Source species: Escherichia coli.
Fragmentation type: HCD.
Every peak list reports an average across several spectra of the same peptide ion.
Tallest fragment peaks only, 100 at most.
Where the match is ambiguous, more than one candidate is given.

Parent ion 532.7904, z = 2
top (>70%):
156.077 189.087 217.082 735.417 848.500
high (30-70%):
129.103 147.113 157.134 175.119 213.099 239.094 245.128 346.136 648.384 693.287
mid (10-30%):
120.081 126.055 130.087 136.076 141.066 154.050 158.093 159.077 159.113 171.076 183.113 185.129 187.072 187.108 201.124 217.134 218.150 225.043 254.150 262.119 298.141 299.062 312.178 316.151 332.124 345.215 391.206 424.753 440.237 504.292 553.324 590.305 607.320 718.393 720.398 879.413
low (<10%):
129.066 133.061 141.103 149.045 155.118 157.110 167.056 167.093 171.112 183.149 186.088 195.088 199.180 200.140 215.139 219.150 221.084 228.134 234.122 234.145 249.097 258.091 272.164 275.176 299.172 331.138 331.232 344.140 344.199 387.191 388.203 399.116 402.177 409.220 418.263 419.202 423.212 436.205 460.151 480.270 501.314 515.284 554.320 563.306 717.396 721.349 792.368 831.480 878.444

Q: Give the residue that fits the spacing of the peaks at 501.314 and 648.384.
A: Between the peaks lies a gap of 147.070, matching phenylalanine (F), for which the residue mass is 147.068.

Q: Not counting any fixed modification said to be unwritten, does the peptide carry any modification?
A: None to report.

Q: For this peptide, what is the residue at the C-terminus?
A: Lysine [K].

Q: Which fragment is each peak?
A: 147.113 y1 | 345.215 y3 | 501.314 y4 | 648.384 y5 | 735.417 y6 | 848.500 y7 | 424.753 y7++ | 217.082 b2 | 129.103 y1-H2O | 130.087 y1-NH3 | 718.393 y6-NH3 | 831.480 y7-NH3 | 480.270 y8-H2O++ | 189.087 a2 | 391.206 internal SFR | 504.292 internal LSFR | 120.081 imm F

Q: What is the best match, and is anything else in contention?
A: SELSFRPTK
Confidence: 99%

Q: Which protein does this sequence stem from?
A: Quinoprotein glucose dehydrogenase (gcd, P15877), residues 533 to 541.

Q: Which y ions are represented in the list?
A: y1, y3, y4, y5, y6 and y7.

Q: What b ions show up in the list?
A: b2.